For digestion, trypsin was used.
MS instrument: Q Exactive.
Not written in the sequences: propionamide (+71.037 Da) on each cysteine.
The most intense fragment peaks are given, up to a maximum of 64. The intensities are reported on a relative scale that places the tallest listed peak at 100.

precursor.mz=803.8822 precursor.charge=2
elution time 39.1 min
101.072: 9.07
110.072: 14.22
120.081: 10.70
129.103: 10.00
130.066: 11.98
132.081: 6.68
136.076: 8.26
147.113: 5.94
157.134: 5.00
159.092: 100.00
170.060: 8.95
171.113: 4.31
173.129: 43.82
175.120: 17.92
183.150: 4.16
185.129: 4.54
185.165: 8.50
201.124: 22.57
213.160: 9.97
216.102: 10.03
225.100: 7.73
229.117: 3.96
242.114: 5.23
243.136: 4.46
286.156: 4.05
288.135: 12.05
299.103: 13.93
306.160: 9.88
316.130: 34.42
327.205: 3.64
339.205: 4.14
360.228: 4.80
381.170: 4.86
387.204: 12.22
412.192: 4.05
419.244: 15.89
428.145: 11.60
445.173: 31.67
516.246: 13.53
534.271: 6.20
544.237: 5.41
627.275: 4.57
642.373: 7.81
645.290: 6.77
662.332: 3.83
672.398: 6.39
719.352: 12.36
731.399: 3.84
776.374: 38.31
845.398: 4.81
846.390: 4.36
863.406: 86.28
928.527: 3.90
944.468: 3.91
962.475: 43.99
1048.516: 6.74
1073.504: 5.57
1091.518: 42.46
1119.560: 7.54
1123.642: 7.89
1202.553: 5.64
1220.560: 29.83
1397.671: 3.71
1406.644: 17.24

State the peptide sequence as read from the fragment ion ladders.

Neutral precursor mass: 1605.750 Da, from m/z 803.8822 at charge 2+.

y fragments, read from the C-terminus, starting with one water and one proton (19.018):
y1 175.120: +156.102 = R
y2 306.160: +131.040 = M
y3 419.244: +113.084 = L/I
y4 534.271: +115.027 = D
y5 662.332: +128.061 = Q
y6 719.352: +57.020 = G
y7 776.374: +57.022 = G
y8 863.406: +87.032 = S
y9 962.475: +99.069 = V
y10 1091.518: +129.043 = E
y11 1220.560: +129.042 = E
y12 1406.644: +186.084 = W
The last y ion falls 200.11 short of MH+, which corresponds to a gap, perhaps L/I + S, or T + V

Beginning at a proton (1.007), read the b ions from the N-terminus:
b2 201.124: +200.117 = a gap, perhaps L/I + S, or T + V
b3 387.204: +186.080 = W
b4 516.246: +129.042 = E
b5 645.290: +129.044 = E

So far the sequence reads <200.117>WEEVSGGQDLMR, with masses in place of the unread parts. Mass does not tell L from I, so L stands for either.

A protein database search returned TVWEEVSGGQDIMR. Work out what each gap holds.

200.117: TV, 200.116 by calculation
Peptide mass: 1605.746 Da (calculated).

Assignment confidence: 0.99
Fragment ions:
* 101.072 = imm(Q)
* 159.092 = imm(W)
* 173.129 = a2
* 175.120 = y1
* 201.124 = b2
* 229.117 = internal EV
* 286.156 = internal VW
* 288.135 = internal WE-CO
* 306.160 = y2
* 316.130 = internal WE
* 387.204 = b3
* 419.244 = y3
* 445.173 = internal WEE
* 516.246 = b4
* 534.271 = y4
* 544.237 = internal VWEE
* 627.275 = b5-H2O
* 645.290 = b5
* 662.332 = y5
* 719.352 = y6
* 776.374 = y7
* 845.398 = y8-H2O
* 863.406 = y8
* 944.468 = y9-H2O
* 962.475 = y9
* 1091.518 = y10
* 1202.553 = y11-H2O
* 1220.560 = y11
* 1406.644 = y12